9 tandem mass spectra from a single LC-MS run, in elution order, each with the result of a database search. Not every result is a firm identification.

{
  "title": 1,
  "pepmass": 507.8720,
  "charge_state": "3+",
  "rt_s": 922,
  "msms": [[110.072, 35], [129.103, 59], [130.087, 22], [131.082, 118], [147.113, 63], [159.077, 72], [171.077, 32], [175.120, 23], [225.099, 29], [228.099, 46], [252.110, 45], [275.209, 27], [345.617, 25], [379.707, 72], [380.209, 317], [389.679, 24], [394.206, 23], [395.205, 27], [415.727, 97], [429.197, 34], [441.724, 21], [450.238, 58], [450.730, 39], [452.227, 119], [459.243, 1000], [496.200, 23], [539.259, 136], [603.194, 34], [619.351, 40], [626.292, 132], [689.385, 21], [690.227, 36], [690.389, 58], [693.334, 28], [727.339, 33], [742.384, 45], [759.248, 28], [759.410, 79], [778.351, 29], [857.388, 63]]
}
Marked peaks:
| m/z | ion |
|---|---|
| 175.120 | y1 +R |
| 395.205 | y3 +GY |
| 452.227 | y4 +G |
| 539.259 | y5 +S |
| 626.292 | y6 +S |
| 727.339 | y7 +T |
| 252.110 | b2 +HN |
| 603.194 | b5-H2O |
| 690.227 | b6-H2O |
| 345.617 | b6-H2O^2 |
| 110.072 | immonium H |
Putative peptide: HNS[+79.9663]TTSSTSSGGYR (50%) / HNST[+79.9663]TSSTSSGGYR (20%) / HNSTT[+79.9663]SSTSSGGYR (15%) / HNSTTS[+79.9663]STSSGGYR (5%)
Same sequence; the site is what is uncertain.

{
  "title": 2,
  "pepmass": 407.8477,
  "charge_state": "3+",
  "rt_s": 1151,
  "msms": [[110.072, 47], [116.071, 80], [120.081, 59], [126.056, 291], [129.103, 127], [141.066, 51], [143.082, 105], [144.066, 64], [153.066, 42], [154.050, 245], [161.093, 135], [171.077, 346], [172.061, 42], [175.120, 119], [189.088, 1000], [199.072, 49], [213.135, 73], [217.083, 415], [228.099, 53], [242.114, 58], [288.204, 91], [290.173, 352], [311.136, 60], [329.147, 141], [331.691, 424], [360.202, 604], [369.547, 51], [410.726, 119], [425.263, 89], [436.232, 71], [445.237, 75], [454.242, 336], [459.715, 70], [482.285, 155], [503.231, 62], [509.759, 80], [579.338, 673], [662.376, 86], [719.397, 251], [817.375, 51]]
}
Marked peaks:
| m/z | ion |
|---|---|
| 175.120 | y1 +R |
| 288.204 | y2 +L |
| 425.263 | y3 +H |
| 213.135 | y3^2 |
| 482.285 | y4 +G |
| 579.338 | y5 +P |
| 290.173 | y5^2 |
| 817.375 | y7 +GT[+79.9663] |
| 459.715 | y8^2 +T |
| 503.231 | y9^2 +S |
| 217.083 | b2 +SE |
| 662.376 | y6-H3PO4 |
| 331.691 | y6-H3PO4^2 |
| 719.397 | y7-H3PO4 |
| 360.202 | y7-H3PO4^2 |
| 410.726 | y8-H3PO4^2 |
| 454.242 | y9-H3PO4^2 |
| 199.072 | b2-H2O |
| 189.088 | a2 |
| 110.072 | immonium H |
Putative peptide: SESTGT[+79.9663]PGHLR (99%)

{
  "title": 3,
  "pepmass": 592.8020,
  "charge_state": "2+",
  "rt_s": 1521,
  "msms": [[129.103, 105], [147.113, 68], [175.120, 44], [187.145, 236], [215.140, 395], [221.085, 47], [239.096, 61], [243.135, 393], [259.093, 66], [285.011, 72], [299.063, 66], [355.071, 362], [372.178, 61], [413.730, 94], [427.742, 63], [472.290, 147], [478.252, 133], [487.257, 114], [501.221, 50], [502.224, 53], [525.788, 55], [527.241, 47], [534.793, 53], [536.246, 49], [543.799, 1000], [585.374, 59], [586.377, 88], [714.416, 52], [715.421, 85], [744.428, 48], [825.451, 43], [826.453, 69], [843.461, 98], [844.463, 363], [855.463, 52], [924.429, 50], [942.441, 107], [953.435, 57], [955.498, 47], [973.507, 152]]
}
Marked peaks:
| m/z | ion |
|---|---|
| 147.113 | y1 +K |
| 215.140 | b2 +TL |
| 129.103 | y1-H2O |
| 744.428 | y7-H3PO4 |
| 953.435 | y8-NH3 |
| 187.145 | a2 |
Putative peptide: TLQALS[+79.9663]SEKK (55%) / TLQALSS[+79.9663]EKK (35%)
Same sequence; the site is what is uncertain.

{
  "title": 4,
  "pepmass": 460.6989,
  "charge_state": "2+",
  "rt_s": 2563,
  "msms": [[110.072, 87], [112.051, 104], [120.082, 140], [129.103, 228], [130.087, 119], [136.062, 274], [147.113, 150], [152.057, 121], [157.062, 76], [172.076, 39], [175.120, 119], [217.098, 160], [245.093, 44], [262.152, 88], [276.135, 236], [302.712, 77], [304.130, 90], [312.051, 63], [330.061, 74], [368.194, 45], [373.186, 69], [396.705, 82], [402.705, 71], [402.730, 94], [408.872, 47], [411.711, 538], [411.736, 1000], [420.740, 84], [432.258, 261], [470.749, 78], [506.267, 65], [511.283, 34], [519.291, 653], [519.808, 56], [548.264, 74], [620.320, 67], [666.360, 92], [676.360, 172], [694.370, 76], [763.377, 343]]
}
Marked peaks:
| m/z | ion |
|---|---|
| 175.120 | y1 +R |
| 262.152 | y2 +S |
| 432.258 | y4 +GI |
| 519.291 | y5 +S |
| 666.360 | y6 +F |
| 368.194 | y7-H3PO4^2 |
| 157.062 | b2-H3PO4 |
| 304.130 | b3-H3PO4 |
| 411.711 | precursor-H3PO4^2 |
| 120.082 | immonium F |
Putative peptide: SS[+79.9663]FSGISR (75%) / S[+79.9663]SFSGISR (25%)
Same sequence; the site is what is uncertain.

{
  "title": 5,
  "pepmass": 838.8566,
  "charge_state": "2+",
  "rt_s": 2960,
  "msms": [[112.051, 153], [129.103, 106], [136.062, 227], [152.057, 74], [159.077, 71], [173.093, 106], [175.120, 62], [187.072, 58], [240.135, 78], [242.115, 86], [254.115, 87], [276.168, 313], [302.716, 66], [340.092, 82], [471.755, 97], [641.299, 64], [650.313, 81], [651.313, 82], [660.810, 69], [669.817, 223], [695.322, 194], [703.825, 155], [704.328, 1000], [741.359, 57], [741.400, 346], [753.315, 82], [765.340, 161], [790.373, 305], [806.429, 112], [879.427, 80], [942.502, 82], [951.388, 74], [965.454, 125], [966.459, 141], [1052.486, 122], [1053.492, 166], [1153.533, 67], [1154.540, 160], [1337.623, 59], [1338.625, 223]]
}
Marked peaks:
| m/z | ion |
|---|---|
| 175.120 | y1 +R |
| 276.168 | y2 +T |
| 650.313 | y6 |
| 765.340 | y7 +D |
| 965.454 | y9 +SI |
| 1052.486 | y10 +S |
| 1153.533 | y11 +T |
| 1337.623 | y13 +PS |
| 173.093 | b2 +TA |
| 340.092 | b3 +S[+79.9663] |
| 703.825 | y14-H3PO4^2 |
| 242.115 | b3-H3PO4 |
| 966.459 | y9 iso1 |
Putative peptide: TAS[+79.9663]PSTSSIDSATDTR (99%)

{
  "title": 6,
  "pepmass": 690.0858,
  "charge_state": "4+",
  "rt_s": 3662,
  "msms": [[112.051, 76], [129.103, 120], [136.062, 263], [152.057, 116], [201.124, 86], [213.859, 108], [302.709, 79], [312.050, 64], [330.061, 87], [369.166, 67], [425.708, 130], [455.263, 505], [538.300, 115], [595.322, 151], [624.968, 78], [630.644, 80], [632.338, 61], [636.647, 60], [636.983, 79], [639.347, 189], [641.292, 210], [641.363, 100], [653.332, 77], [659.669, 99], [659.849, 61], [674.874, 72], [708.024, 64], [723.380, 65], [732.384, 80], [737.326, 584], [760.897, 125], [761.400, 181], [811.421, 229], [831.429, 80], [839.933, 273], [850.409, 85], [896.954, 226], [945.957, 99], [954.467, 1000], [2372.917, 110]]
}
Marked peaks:
| m/z | ion |
|---|---|
| 455.263 | y4 |
| 737.326 | y6 +TT[+79.9663] |
| 369.166 | y6^2 |
| 850.409 | y7 +I |
| 425.708 | y7^2 |
| 630.644 | y18^3 |
| 732.384 | b14^2 |
| 760.897 | b15^2 +G |
| 811.421 | b16^2 +T |
| 839.933 | b17^2 +G |
| 896.954 | b18^2 +N |
| 954.467 | b19^2 +D |
| 636.647 | b19^3 |
| 708.024 | b21^3 +IT |
| 129.103 | y1-H2O |
| 538.300 | y5-H3PO4 |
| 639.347 | y6-H3PO4 |
| 723.380 | b14-H2O^2 |
| 945.957 | b19-NH3^2 |
| 636.983 | b19^3 iso1 |
| 761.400 | b15^2 iso1 |
Putative peptide: DGIARPEEGRPVVSGTGNDITT[+79.9663]PPNK (85%) / DGIARPEEGRPVVSGTGNDIT[+79.9663]TPPNK (5%)
Same sequence; the site is what is uncertain.

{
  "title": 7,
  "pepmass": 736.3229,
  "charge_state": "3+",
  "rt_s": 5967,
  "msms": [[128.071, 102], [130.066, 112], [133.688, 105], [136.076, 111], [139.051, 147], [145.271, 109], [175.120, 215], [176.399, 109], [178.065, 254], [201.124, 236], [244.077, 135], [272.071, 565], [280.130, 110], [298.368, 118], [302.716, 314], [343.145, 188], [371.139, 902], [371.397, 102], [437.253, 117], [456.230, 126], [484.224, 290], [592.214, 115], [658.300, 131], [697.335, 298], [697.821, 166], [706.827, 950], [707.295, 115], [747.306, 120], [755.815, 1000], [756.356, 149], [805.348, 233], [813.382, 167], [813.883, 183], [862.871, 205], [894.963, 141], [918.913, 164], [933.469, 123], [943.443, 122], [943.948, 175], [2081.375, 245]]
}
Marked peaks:
| m/z | ion |
|---|---|
| 175.120 | y1 +R |
| 707.295 | y11^2 |
| 755.815 | y12^2 +P |
| 805.348 | y13^2 +V |
| 918.913 | y15^2 +IN |
| 272.071 | b2 +[-17.0265]-QC[+57.0215] |
| 371.139 | b3 +V |
| 484.224 | b4 +I |
| 697.335 | b6 +NV |
| 658.300 | y11-H3PO4^2 |
| 706.827 | y12-H3PO4^2 |
| 747.306 | y12-NH3^2 |
| 756.356 | y13-H3PO4^2 |
| 813.382 | y14-H3PO4^2 |
| 244.077 | a2 |
| 343.145 | a3 |
| 456.230 | a4 |
| 201.124 | int SL |
| 813.883 | y14-H3PO4^2 iso1 |
Putative peptide: [-17.0265]-QC[+57.0215]VINVPSLC[+57.0215]GMDHT[+79.9663]EKR (50%) / [-17.0265]-QC[+57.0215]VINVPS[+79.9663]LC[+57.0215]GMDHTEKR (40%)
Same sequence; the site is what is uncertain.

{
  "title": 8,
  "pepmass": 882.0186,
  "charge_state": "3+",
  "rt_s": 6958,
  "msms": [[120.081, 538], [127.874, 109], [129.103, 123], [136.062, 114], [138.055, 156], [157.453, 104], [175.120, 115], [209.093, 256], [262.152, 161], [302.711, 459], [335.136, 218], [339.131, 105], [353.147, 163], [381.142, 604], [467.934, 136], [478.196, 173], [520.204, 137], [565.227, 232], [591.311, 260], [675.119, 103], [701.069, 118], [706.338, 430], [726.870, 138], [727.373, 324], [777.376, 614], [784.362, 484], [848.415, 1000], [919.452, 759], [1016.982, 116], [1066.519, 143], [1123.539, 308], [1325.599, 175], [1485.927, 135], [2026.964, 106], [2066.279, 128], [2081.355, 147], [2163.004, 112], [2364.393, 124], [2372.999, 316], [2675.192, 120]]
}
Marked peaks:
| m/z | ion |
|---|---|
| 175.120 | y1 +R |
| 262.152 | y2 +S |
| 591.311 | y5 +DTL |
| 706.338 | y6 +D |
| 777.376 | y7 +A |
| 848.415 | y8 +A |
| 919.452 | y9 +A |
| 1066.519 | y10 +F |
| 1123.539 | y11 +G |
| 1325.599 | y13 +DS |
| 209.093 | b2 +[-17.0265]-QP |
| 381.142 | b4 +GD |
| 478.196 | b5 +P |
| 565.227 | b6 +S |
| 353.147 | a4 |
| 120.081 | immonium F |
Putative peptide: [-17.0265]-QPGDPSSGS[+79.9663]AEDGADSGFAAADDTLSR (55%) / [-17.0265]-QPGDPSS[+79.9663]GSAEDGADSGFAAADDTLSR (35%)
Same sequence; the site is what is uncertain.

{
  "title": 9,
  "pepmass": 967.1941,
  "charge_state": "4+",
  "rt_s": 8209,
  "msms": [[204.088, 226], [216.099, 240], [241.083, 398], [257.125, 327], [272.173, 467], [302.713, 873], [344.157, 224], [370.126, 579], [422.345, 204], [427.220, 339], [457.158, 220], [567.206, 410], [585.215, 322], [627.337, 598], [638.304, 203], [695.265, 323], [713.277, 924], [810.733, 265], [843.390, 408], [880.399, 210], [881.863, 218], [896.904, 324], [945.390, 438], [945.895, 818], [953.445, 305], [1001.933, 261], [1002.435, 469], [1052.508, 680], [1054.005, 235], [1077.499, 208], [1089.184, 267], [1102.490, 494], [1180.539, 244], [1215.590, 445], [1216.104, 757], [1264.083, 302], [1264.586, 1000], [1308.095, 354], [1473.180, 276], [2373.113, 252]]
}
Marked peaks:
| m/z | ion |
|---|---|
| 272.173 | y2 +PR |
| 1077.499 | y9 |
| 638.304 | y11^2 +PT |
| 945.390 | y17^2 |
| 1001.933 | y18^2 +L |
| 1264.083 | y24^2 |
| 241.083 | b2 +[-17.0265]-QE |
| 370.126 | b3 +E |
| 457.158 | b4 +S |
| 585.215 | b5 +Q |
| 713.277 | b6 +Q |
| 567.206 | b5-H2O |
| 695.265 | b6-H2O |
| 344.157 | int SQQ |
| 427.220 | int PLTD |
| 627.337 | int PLTDLS |
| 945.895 | y17^2 iso1 |
| 1002.435 | y18^2 iso1 |
Putative peptide: [-17.0265]-QEESQQPLTDLSPAGVTVLGAFGDS[+79.9663]PTPTPDHEEPR (85%) / something unlisted (15%)

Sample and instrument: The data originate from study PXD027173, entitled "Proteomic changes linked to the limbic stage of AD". This sample is of Homo sapiens origin. Cryostat sections lysed in SDS/DTT, alkylated, ethanol precipitated; lysines chemically acetylated with NAS-d3 for global/acetylome, or Fe(III)-IMAC phosphopeptide enrichment; tryptic digestion; nanoLC C18 on Q Exactive HF-X, top20 or top15 DDA. Conditions of this sample: material: brain tissue, perirhinal cortex; clinical group: Alzheimer's disease (Braak stage III-IV); extract: Fe(III)-IMAC phosphopeptide enrichment. For digestion, trypsin was used. The fragmentation method was HCD.